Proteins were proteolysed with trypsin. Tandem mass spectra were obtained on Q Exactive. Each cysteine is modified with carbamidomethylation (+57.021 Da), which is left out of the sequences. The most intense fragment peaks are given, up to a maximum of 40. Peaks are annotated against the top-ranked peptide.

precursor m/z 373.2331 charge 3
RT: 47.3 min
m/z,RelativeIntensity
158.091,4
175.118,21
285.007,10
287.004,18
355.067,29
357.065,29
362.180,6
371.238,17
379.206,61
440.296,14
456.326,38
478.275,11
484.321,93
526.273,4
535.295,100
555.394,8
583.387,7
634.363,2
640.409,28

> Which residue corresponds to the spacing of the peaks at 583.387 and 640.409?
Gap 57.022: glycine (G), residue mass 57.021.

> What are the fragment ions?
{"158.091": "y1-17", "175.118": "y1", "362.180": "y3-17", "371.238": "b3", "379.206": "y3", "456.326": "a4", "478.275": "y4", "484.321": "b4", "535.295": "y5", "555.394": "a5", "583.387": "b5", "634.363": "y6", "640.409": "b6"}

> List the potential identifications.
#1 RLTLVGVGFR, 99%

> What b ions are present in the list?
b3, b4, b5 and b6.

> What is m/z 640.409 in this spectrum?
Peak at m/z 640.409, assigned b6: the first 6 residues (RLTLVG), charge 1+.

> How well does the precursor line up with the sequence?
Theoretical m/z 373.2329; mass error +0.6 ppm.

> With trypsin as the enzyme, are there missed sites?
Uncut after R1; total 1.